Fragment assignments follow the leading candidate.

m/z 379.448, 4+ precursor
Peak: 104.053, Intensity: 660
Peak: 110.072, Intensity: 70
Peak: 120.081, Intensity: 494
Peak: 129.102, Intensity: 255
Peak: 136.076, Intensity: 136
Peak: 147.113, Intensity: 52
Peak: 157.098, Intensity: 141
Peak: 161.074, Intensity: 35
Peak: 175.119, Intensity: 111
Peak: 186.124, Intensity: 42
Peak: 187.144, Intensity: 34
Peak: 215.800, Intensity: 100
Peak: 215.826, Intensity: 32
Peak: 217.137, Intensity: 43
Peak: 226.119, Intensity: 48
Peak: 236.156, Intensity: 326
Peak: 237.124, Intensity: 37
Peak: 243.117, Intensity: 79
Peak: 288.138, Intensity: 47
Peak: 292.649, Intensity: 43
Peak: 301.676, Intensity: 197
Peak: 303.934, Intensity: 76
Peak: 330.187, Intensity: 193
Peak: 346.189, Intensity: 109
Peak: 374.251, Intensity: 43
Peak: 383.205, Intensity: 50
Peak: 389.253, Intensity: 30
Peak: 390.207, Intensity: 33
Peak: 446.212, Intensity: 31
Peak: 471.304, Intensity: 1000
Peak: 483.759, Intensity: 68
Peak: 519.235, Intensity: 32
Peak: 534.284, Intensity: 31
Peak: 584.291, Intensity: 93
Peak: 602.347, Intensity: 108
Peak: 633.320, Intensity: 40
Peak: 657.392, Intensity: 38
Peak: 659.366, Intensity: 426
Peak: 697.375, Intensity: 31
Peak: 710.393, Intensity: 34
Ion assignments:
m/z 120.08: imm(F)
m/z 175.12: y1
m/z 584.29: y5
m/z 110.07: imm(H)
m/z 483.76: y9^2
m/z 292.65: y5^2
m/z 390.21: y3
m/z 534.28: y10^2
m/z 697.38: y6
Putative IDs:
1. FDGKTPATLGHNTR	highly likely, 90%
Mods: none
Elemental formula: C65H103N21O21
Calculated monoisotopic mass: 1513.7637 Da
Matched intensity: 18%

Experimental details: Organism of origin: Mus musculus. Conditions of this sample: genotype: wild type; health: healthy. enzyme=trypsin. Fragmentation by HCD; spectra measured on Q Exactive HF-X.